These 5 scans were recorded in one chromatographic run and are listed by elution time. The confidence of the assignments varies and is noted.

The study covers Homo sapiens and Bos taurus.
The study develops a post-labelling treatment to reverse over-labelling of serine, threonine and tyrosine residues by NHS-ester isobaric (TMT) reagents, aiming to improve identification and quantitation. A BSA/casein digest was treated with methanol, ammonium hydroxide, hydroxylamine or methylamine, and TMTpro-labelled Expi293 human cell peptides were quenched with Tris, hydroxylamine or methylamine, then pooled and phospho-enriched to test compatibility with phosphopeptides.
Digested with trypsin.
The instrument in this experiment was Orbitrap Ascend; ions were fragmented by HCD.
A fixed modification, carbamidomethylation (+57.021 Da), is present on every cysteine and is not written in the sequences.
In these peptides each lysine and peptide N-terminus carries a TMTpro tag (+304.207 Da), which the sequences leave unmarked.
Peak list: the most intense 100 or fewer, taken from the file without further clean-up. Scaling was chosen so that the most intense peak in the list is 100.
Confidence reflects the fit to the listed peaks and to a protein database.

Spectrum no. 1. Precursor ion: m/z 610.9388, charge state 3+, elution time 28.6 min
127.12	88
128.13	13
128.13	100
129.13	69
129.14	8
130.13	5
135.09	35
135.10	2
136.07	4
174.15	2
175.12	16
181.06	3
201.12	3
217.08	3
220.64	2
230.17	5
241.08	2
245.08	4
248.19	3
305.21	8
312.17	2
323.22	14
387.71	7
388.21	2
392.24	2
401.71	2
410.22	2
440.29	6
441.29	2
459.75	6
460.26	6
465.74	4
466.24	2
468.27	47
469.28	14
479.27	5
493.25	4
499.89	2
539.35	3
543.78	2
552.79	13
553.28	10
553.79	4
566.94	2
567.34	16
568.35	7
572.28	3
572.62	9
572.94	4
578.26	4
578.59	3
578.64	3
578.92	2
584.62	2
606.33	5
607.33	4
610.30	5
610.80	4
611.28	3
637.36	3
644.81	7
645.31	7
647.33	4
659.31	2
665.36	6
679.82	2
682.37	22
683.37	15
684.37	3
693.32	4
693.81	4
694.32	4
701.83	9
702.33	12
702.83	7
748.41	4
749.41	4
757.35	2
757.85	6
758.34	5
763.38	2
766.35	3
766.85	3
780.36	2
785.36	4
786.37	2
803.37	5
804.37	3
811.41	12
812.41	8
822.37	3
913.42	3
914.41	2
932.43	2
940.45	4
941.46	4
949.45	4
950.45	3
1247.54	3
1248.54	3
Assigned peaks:
175.12	y(1) +R
647.33	y(5)
392.24	b(1) +S
479.27	b(2) +S
665.36	b(3) +W
401.71	b(4)++ +H
465.74	b(5)++ +Q
803.37	y(7)-H3PO4
637.36	a(3)
305.21	whole tag
127.12	reporter ion
128.13	reporter ion
128.13	reporter ion
129.13	reporter ion
129.14	reporter ion
130.13	reporter ion
466.24	b(5)++ isotope
804.37	y(7)-H3PO4 isotope
Best hit: SSWHQSS(+79.97)FHSTR - 60%; SSWHQS(+79.97)SFHSTR - 30%

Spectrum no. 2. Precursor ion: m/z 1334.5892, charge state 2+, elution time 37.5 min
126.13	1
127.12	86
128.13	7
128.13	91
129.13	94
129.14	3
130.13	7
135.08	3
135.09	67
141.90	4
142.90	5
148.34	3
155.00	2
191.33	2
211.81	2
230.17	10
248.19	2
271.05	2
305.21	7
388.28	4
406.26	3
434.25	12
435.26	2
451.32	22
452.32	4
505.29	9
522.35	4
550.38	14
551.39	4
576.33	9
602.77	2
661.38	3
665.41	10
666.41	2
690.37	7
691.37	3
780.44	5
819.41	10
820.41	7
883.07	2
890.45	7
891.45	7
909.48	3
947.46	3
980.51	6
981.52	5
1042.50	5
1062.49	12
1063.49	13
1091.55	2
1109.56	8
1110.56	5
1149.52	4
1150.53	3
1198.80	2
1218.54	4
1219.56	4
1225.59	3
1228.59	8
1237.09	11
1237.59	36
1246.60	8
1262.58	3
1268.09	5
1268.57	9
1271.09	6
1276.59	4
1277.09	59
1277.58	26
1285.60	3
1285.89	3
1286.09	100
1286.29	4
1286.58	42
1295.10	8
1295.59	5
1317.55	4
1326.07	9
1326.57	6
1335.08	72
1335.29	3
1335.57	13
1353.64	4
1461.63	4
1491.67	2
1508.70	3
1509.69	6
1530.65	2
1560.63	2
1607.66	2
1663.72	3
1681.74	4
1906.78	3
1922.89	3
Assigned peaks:
451.32	y(1) +K
550.38	y(2) +V
665.41	y(3) +D
780.44	y(4) +D
909.48	y(5) +E
980.51	y(6) +A
1109.56	y(7) +E
434.25	b(1) +E
505.29	b(2) +A
576.33	b(3) +A
690.37	b(4) +N
819.41	b(5) +E
890.45	b(6) +A
947.46	b(7) +G
1062.49	b(8) +D
1149.52	b(9) +S
1091.55	y(7)-H2O
1508.70	y(11)-H3PO4
1218.54	b(10)-H3PO4
1461.63	b(12)-H3PO4
406.26	a(1)
1285.60	precursor-H3PO4++
1326.07	precursor-NH3++
305.21	whole tag
126.13	reporter ion
127.12	reporter ion
128.13	reporter ion
128.13	reporter ion
129.13	reporter ion
129.14	reporter ion
130.13	reporter ion
435.26	b(1) isotope
452.32	y(1) isotope
551.39	y(2) isotope
666.41	y(3) isotope
820.41	b(5) isotope
891.45	b(6) isotope
981.52	y(6) isotope
1063.49	b(8) isotope
1110.56	y(7) isotope
1150.53	b(9) isotope
1219.56	b(10)-H3PO4 isotope
1326.57	precursor-NH3++ isotope
Best hit: EAANEAGDSS(+79.97)QDEAEDDVK - 95%

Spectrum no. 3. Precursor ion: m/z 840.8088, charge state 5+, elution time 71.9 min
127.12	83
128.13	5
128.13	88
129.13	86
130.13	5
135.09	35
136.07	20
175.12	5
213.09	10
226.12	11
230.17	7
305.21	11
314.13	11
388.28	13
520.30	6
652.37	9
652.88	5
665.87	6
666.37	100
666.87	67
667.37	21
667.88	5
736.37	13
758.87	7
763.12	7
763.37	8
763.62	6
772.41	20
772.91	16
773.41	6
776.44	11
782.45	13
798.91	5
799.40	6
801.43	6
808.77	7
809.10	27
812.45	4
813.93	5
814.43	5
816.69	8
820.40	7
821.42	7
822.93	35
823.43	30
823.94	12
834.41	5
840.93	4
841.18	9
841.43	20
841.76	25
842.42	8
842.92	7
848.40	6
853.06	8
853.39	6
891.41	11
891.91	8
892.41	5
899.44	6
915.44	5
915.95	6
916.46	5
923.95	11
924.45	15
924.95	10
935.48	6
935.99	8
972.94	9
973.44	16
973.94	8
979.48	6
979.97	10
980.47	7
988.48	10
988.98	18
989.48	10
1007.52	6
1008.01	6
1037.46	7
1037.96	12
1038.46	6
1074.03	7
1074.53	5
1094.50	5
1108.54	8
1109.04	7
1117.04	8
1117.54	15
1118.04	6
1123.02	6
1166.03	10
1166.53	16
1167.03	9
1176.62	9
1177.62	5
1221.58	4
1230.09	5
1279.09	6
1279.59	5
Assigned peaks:
175.12	y(1) +R
891.41	y(14)++
972.94	y(15)++ +Y
1037.46	y(16)++ +E
1166.03	y(19)++ +SGL
520.30	b(2) +SQ
736.37	b(4) +SE
899.44	b(5) +Y
666.37	b(6)++ +K
772.41	b(8)++ +PD
822.93	b(9)++ +T
935.48	b(11)++ +PQ
1007.52	b(13)++ +SG
812.45	y(6)-H3PO4
798.91	y(13)-H3PO4++
923.95	y(15)-H3PO4++
988.48	y(16)-H3PO4++
1117.04	y(19)-H3PO4++
813.93	b(9)-H2O++
213.09	int. PD
226.12	int. PQ
314.13	int. PDT
136.07	imm Y
305.21	whole tag
127.12	reporter ion
128.13	reporter ion
128.13	reporter ion
129.13	reporter ion
130.13	reporter ion
666.87	b(6)++ isotope
667.37	b(6)++ 2nd isotope
667.88	b(6)++ 3rd isotope
772.91	b(8)++ isotope
773.41	b(8)++ 2nd isotope
799.40	y(13)-H3PO4++ isotope
814.43	b(9)-H2O++ isotope
823.43	b(9)++ isotope
823.94	b(9)++ 2nd isotope
891.91	y(14)++ isotope
892.41	y(14)++ 2nd isotope
924.45	y(15)-H3PO4++ isotope
924.95	y(15)-H3PO4++ 2nd isotope
935.99	b(11)++ isotope
973.44	y(15)++ isotope
973.94	y(15)++ 2nd isotope
988.98	y(16)-H3PO4++ isotope
989.48	y(16)-H3PO4++ 2nd isotope
1037.96	y(16)++ isotope
1038.46	y(16)++ 2nd isotope
1117.54	y(19)-H3PO4++ isotope
1118.04	y(19)-H3PO4++ 2nd isotope
1166.53	y(19)++ isotope
1167.03	y(19)++ 2nd isotope
Best hit: SQSEYKPDTPQSGLEYSGIQELEDRRS(+79.97)QQR - 99%

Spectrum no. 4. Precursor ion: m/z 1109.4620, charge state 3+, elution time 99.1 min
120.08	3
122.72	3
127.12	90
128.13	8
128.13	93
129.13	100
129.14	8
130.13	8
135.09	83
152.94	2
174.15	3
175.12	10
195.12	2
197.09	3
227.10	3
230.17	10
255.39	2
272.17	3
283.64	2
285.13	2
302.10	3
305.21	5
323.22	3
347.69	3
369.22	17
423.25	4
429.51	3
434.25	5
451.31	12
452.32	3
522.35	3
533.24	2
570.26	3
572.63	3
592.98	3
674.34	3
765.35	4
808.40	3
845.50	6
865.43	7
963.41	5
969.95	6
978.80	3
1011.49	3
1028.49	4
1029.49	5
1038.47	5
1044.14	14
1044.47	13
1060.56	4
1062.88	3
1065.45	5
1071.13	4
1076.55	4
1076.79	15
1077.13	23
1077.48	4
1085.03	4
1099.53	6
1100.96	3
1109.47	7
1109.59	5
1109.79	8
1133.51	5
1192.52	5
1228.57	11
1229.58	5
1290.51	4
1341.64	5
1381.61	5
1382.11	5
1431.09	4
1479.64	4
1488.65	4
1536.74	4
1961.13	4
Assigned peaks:
175.12	y(1) +R
272.17	y(2) +P
369.22	y(3) +P
963.41	y(8)
1133.51	y(19)++
434.25	b(1) +E
765.35	b(4) +SED
1290.51	b(8)
1065.45	b(15)++
1100.96	b(16)++ +A
808.40	y(7)-H3PO4
865.43	y(8)-H3PO4
1028.49	y(9)-H3PO4
1099.53	y(10)-H3PO4
1228.57	y(11)-H3PO4
1341.64	y(12)-H3PO4
969.95	y(17)-H3PO4++
1192.52	b(8)-H3PO4
1076.79	precursor-H3PO4+++
1109.47	precursor+++
120.08	imm F
305.21	whole tag
127.12	reporter ion
128.13	reporter ion
128.13	reporter ion
129.13	reporter ion
129.14	reporter ion
130.13	reporter ion
1029.49	y(9)-H3PO4 isotope
1077.13	precursor-H3PO4+++ isotope
1109.79	precursor+++ isotope
1229.58	y(11)-H3PO4 isotope
Best hit: ESEDS(+79.97)ETQPFDTHLEAYGPCLS(+79.97)PPR - 90%; ESEDSET(+79.97)QPFDTHLEAYGPCLS(+79.97)PPR - 5%

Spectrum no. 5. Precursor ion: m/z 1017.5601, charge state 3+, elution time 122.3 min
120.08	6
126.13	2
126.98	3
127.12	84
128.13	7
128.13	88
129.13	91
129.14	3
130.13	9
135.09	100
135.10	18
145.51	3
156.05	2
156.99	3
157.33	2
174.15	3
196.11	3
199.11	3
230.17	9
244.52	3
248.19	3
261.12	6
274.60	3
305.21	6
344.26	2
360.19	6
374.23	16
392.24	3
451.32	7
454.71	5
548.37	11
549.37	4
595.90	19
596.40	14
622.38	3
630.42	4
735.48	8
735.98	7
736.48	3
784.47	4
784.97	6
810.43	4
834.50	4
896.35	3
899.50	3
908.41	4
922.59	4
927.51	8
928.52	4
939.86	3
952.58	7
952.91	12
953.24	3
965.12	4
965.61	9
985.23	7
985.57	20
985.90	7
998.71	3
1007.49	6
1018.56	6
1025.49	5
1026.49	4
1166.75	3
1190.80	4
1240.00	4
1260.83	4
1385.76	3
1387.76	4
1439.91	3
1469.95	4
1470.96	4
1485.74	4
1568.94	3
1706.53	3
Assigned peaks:
451.32	y(1) +K
548.37	y(2) +P
1190.80	y(5) +PKL
595.90	y(5)++
784.47	y(8)++ +PLS(+79.97)
1025.49	b(6)
630.42	y(6)-H3PO4++
1469.95	y(8)-H3PO4
735.48	y(8)-H3PO4++
908.41	b(5)-H2O
927.51	b(6)-H3PO4
1007.49	b(6)-H2O
1385.76	b(10)-H3PO4
360.19	int. VPY
810.43	int. LS(+79.97)PK
305.21	whole tag
126.13	reporter ion
127.12	reporter ion
128.13	reporter ion
128.13	reporter ion
129.13	reporter ion
129.14	reporter ion
130.13	reporter ion
549.37	y(2) isotope
596.40	y(5)++ isotope
735.98	y(8)-H3PO4++ isotope
736.48	y(8)-H3PO4++ 2nd isotope
784.97	y(8)++ isotope
928.52	b(6)-H3PO4 isotope
1026.49	b(6) isotope
1470.96	y(8)-H3PO4 isotope
Best hit: S(+79.97)PQQTVPYVVPLS(+79.97)PKLPK - 85%